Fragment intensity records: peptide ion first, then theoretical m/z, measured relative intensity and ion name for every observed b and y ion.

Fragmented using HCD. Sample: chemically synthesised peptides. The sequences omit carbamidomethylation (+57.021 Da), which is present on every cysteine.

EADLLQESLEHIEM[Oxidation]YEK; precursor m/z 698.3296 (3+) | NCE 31
147.1128,26 <y1>; 201.0870,17 <b2>; 276.1554,16 <y2>; 316.1139,48 <b3>;
429.1980,12 <b4>; 439.2187,16 <y3>; 483.2235,16 <y7^2>; 542.2820,5 <b5>;
547.7448,8 <y8^2>; 586.2542,17 <y4>; 604.2868,9 <y9^2>; 647.8029,40 <y10^2>;
670.3406,3 <b6>; 712.3241,59 <y11^2>; 715.2967,34 <y5>; 776.3534,79 <y12^2>;
828.3808,28 <y6>; 832.8954,100 <y13^2>; 889.4375,14 <y14^2>; 946.9509,20 <y15^2>;
965.4397,37 <y7>; 982.4695,4 <y16^2>; 1094.4823,20 <y8>; 1207.5664,7 <y9>;
1294.5984,15 <y10>; 1423.6410,12 <y11>; 1551.6996,3 <y12>

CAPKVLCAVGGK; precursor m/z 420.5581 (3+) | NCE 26
147.1128,6 <y1>; 180.6157,1 <y4^2>; 204.1343,4 <y2>; 232.0750,26 <b2>;
261.1557,26 <y3>; 278.6492,1 <b5^2>; 296.1496,4 <y6^2>; 335.1913,1 <b6^2>;
352.6916,1 <y7^2>; 360.2242,18 <y4>; 431.2613,20 <y5>; 457.2228,1 <b4>;
466.2733,16 <y9^2>; 514.7997,100 <y10^2>; 550.3182,8 <y11^2>; 556.2912,6 <b5>;
591.2919,22 <y6>; 669.3752,9 <b6>; 704.3760,20 <y7>; 803.4444,34 <y8>;
900.4430,3 <b8>; 931.5394,7 <y9>

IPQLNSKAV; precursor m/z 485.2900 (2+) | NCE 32
118.0863,8 <y1>; 189.1234,17 <y2>; 211.1441,6 <b2>; 317.2183,4 <y3>;
339.2027,13 <b3>; 380.2216,1 <y7^2>; 391.2320,1 <b7^2>; 404.2504,5 <y4>;
426.7505,2 <b8^2>; 428.7480,100 <y8^2>; 452.2867,2 <b4>; 518.2933,9 <y5>;
566.3297,2 <b5>; 631.3774,15 <y6>; 653.3617,2 <b6>; 759.4359,9 <y7>;
781.4567,3 <b7>; 852.4938,1 <b8>; 856.4887,11 <y8>

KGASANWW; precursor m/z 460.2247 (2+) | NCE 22
205.0972,64 <y1>; 257.1608,1 <b3>; 358.1797,3 <b7^2>; 391.1765,15 <y2>;
415.2299,5 <b5>; 505.2194,1 <y3>; 529.2729,32 <b6>; 576.2565,1 <y4>;
715.3522,100 <b7>